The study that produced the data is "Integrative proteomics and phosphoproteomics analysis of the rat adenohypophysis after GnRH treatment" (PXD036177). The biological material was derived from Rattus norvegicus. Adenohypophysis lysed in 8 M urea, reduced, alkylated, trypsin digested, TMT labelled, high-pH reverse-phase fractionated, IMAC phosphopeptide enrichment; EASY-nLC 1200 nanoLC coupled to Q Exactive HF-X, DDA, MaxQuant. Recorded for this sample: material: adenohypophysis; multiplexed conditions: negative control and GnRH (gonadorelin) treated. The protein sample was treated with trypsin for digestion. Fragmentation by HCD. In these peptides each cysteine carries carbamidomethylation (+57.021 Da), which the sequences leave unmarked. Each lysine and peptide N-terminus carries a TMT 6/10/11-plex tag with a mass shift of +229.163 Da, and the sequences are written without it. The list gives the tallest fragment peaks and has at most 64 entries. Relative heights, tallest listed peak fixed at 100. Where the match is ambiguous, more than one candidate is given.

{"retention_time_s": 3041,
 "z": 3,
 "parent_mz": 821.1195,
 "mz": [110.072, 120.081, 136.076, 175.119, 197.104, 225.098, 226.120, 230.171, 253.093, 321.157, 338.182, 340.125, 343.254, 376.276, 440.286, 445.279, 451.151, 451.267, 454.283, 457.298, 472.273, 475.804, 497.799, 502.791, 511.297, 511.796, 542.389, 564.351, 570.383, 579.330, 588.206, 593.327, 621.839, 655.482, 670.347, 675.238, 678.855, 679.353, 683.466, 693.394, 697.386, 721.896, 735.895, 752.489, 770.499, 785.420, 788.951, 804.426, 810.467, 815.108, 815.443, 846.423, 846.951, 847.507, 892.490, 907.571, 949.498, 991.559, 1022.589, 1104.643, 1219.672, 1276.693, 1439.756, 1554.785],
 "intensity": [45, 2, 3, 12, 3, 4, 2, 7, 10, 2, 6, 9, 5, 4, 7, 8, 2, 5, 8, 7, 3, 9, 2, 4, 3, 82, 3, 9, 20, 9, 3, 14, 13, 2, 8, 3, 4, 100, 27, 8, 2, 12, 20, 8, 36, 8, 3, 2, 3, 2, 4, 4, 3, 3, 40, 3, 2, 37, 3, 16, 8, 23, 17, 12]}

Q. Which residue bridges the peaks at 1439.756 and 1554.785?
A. They sit 115.029 apart, and that matches aspartate (D) (residue mass 115.027).

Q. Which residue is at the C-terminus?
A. Residue: arginine (R).

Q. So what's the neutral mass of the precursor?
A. Result 2460.337 Da; calc: (m/z − 1.00728) × 3.

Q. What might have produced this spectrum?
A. INLLSHDYGDIVAQELLYR (0.99)

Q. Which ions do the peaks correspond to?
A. 175.119: y(1) | 338.182: y(2) | 451.267: y(3) | 564.351: y(4) | 693.394: y(5) | 892.490: y(7) | 991.559: y(8) | 1104.643: y(9) | 1219.672: y(10) | 1276.693: y(11) | 1439.756: y(12) | 1554.785: y(13) | 846.423: y(14) 2+ | 343.254: b(1) | 457.298: b(2) | 570.383: b(3) | 683.466: b(4) | 770.499: b(5) | 454.283: b(6) 2+ | 1022.589: b(7) | 511.796: b(7) 2+ | 593.327: b(8) 2+ | 621.839: b(9) 2+ | 679.353: b(10) 2+ | 735.895: b(11) 2+ | 949.498: b(15) 2+ | 321.157: y(2)-NH3 | 804.426: y(6)-NH3 | 752.489: b(5)-H2O | 445.279: b(6)-H2O 2+ | 502.791: b(7)-H2O 2+ | 670.347: b(10)-H2O 2+ | 542.389: a(3) | 815.108: parent-H2O 3+ | 815.443: parent-NH3 3+ | 197.104: internal-SH-CO | 225.098: internal-SH | 253.093: internal-HD | 340.125: internal-SHD | 110.072: immonium H | 136.076: immonium Y | 230.171: whole tag

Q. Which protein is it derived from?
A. Mesoderm-specific transcript homolog protein (Mest, Q6P5P5), residues 141 to 159.

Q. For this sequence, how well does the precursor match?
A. The m/z should be 821.1145 in theory, so the error is +6.1 ppm.

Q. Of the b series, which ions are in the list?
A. b1, b2, b3, b4, b5, b6, b7, b8, b9, b10, b11 and b15.

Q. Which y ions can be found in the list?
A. y1, y2, y3, y4, y5, y7, y8, y9, y10, y11, y12, y13 and y14.